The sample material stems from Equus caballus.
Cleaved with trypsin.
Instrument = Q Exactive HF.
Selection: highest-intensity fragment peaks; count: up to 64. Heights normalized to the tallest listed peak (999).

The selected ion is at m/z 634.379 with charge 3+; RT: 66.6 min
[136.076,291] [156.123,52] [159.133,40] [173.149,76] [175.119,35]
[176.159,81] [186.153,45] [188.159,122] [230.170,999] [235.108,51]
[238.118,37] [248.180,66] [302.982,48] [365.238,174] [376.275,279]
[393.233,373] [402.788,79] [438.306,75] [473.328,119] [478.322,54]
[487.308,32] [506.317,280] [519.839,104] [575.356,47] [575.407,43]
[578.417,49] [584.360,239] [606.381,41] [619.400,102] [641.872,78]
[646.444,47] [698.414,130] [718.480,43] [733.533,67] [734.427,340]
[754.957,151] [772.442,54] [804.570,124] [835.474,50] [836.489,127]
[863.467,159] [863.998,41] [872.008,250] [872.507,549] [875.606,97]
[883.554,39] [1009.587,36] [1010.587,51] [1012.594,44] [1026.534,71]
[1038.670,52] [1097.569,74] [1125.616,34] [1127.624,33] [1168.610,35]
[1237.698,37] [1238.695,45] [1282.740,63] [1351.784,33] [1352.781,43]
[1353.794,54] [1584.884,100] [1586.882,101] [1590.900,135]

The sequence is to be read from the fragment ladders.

Precursor m/z 634.379 at 3+ works out to 1900.115 Da neutral mass.

y ions read from the C-terminal end; the starting point is water plus a proton (19.018):
y1 376.275: +357.257 = K(+229.16)
y2 733.533: +357.258 = K(+229.16)
y3 804.570: +71.037 = A
y4 875.606: +71.036 = A
y5 1038.670: +163.064 = Y
y7 1282.740: +244.070 = a gap that fits D + E, or M(+15.99) + P (order open)
Between the last y ion and the whole peptide (MH+): 618.38 = an unresolved gap

The b-ion series, read from the N-terminus, with a start of 1.007 (one proton):
b1 393.233: +392.226 = Y with the terminal +229.16
b2 506.317: +113.084 = L/I
b3 619.400: +113.083 = L/I
b4 734.427: +115.027 = D
b5 863.467: +129.040 = E
b6 1026.534: +163.067 = Y
b7 1097.569: +71.035 = A
b8 1168.610: +71.041 = A
Remainder from the last b ion to MH+ minus water: 714.50 = maybe K(+229.16) + K(+229.16)

Matched to (tmt)-YLLDEYAAK(tmt)K(tmt), 1900.128 Da calc. The ladders do not distinguish L from I.

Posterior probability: 0.99
Fragment matches: 136.076 immonium Y; 230.170 whole tag; 235.108 int YA; 365.238 a1+; 376.275 y1+; 393.233 b1+; 402.788 y3++; 438.306 y4++; 478.322 a2+; 506.317 b2+; 519.839 y5++; 575.356 y6-H2O++; 584.360 y6++; 619.400 b3+; 641.872 y7++; 698.414 y8++; 733.533 y2+; 734.427 b4+; 754.957 y9++; 804.570 y3+; 835.474 a5+; 863.467 b5+; 875.606 y4+; 1026.534 b6+; 1038.670 y5+; 1097.569 b7+; 1168.610 b8+; 1282.740 y7+